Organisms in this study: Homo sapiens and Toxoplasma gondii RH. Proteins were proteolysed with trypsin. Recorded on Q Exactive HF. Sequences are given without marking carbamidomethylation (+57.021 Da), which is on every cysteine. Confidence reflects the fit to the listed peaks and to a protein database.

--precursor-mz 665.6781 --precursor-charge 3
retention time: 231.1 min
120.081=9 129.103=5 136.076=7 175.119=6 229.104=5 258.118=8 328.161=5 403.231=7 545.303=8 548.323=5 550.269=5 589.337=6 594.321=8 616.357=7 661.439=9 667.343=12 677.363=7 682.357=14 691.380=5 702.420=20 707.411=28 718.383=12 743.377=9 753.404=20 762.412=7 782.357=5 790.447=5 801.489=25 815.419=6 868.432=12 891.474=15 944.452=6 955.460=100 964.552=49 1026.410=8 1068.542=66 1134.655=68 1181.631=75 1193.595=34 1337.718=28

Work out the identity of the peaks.
175.119 y1 +R | 403.231 y3 +LD | 545.303 y5 +AA | 682.357 y6 +H | 753.404 y7 +A | 868.432 y8 +D | 955.460 y9 +S | 1068.542 y10 +I | 1181.631 y11 +L | 1337.718 y13 +GV | 129.103 a2

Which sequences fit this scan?
VGEASDVGVLISDAHAALDR (confidence 0.99)
Further peaks fit a co-eluting peptide: VPGLYVIDSIVR [z=2] - 702.420 y6 | 801.489 y7 | 964.552 y8 | 1134.655 y10